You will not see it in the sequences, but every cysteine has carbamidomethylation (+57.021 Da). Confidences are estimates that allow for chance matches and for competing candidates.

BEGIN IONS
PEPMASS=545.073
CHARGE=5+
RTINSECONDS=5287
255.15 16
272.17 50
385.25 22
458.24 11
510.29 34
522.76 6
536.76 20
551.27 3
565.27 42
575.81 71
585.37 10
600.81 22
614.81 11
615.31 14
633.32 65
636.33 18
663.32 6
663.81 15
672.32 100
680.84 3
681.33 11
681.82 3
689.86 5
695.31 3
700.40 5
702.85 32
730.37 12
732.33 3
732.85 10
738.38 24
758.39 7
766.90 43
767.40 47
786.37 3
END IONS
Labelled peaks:
272.17  y2
385.25  y3
585.37  y5
700.40  y6
510.29  y8++
575.81  y9++
633.32  y10++
689.86  y11++
536.76  b9++
565.27  b10++
614.81  b11++
672.32  b12++
786.37  b14++
255.15  y2-NH3
663.81  b12-NH3++
615.31  b11++ iso1
Peptide matches:
#1 NLHVLSQLEGVDLDMYRDTVLPR with a calcium ion in place of two protons (+37.947 Da) (unlocalised) (confidence 0.90)

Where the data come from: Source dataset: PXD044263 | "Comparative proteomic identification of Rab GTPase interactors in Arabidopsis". Organism(s): Arabidopsis thaliana. The sample: strain: Col-0; material: roots; treatment: naphthyl acetic acid; dose: 5 µM; time: 3 days after treatment (17 days growth); medium: 0.3x Murashige and Skoog, 1% sucrose, liquid; extract: anti-GFP co-immunoprecipitation of crosslinked microsomes. Protease: trypsin. For these measurements the instrument was Q Exactive.